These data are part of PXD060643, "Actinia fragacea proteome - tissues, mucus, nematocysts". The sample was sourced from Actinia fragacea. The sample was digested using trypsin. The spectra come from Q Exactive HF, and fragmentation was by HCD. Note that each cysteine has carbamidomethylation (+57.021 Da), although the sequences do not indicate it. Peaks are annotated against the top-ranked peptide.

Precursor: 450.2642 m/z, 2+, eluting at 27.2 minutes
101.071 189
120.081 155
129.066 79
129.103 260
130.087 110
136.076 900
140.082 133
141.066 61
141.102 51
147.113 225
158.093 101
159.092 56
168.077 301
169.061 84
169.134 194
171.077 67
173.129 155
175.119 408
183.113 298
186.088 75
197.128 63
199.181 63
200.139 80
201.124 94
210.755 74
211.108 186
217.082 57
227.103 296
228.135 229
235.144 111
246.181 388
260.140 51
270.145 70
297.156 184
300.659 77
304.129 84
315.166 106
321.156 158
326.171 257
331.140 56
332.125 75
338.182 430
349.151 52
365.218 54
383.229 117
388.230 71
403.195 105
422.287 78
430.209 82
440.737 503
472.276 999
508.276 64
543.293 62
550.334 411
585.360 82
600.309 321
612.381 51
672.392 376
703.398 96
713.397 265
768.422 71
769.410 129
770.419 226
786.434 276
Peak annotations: 147.11 y1 | 472.28 y4 | 585.36 y5 | 672.39 y6 | 228.14 b2 | 315.17 b3 | 129.10 y1-H2O | 130.09 y1-NH3 | 211.11 b2-NH3 | 297.16 b3-H2O | 101.07 a1 | 200.14 a2 | 326.17 int(VEP)
Candidate sequences: {"QVSIVEPK": "95%"}
Mods: none
Backbone bonds with an ion: 4 of 7
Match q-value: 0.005
Source protein: 40S ribosomal protein S3 (LOC116301252, A0A6P8IHX1)
Location: 207-214
Termini: one end was not made by the enzyme